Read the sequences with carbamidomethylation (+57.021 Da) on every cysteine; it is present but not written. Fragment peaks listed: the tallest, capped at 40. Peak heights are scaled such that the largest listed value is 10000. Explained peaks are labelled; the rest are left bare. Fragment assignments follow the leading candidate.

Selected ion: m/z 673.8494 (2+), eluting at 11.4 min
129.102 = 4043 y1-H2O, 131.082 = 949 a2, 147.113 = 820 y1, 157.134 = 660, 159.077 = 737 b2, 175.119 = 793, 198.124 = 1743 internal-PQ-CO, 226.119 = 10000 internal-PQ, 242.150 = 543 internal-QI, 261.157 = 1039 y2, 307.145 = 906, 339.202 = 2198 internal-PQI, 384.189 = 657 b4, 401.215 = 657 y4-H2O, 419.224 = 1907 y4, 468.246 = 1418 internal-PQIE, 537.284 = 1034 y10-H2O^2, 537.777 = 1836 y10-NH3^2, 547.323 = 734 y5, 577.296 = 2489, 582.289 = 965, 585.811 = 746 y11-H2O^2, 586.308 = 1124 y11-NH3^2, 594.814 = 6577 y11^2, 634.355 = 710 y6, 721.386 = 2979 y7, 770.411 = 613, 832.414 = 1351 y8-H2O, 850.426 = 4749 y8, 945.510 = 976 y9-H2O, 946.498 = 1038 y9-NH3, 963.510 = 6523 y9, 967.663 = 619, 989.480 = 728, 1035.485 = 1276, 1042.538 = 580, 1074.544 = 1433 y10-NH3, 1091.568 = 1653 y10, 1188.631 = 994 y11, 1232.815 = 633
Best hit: SAPQIESSKGTNK
Probability correct: 99%
Modifications: none | Elemental formula: C55H95N17O22 | Share of listed intensity explained: 86% | Bonds covered: 10 of 12 | From protein: WAS/WASL-interacting protein family member 3 (WIPF3, A6NGB9) | Protein's organism: Homo sapiens | Observed mass: 1345.684 Da

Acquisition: Organism(s): Homo sapiens. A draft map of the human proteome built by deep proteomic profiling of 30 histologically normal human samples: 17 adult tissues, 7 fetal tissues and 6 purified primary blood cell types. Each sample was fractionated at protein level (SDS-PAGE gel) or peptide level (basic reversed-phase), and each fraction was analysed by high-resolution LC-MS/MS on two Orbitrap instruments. Sample conditions: clinical group: histologically normal; time: fetal; material: ovary; extract: basic reversed-phase peptide fractionation; method: basic reversed-phase fractionation, LTQ Orbitrap Elite; fraction: 08. The enzyme used for digestion was trypsin. Fragmentation = HCD.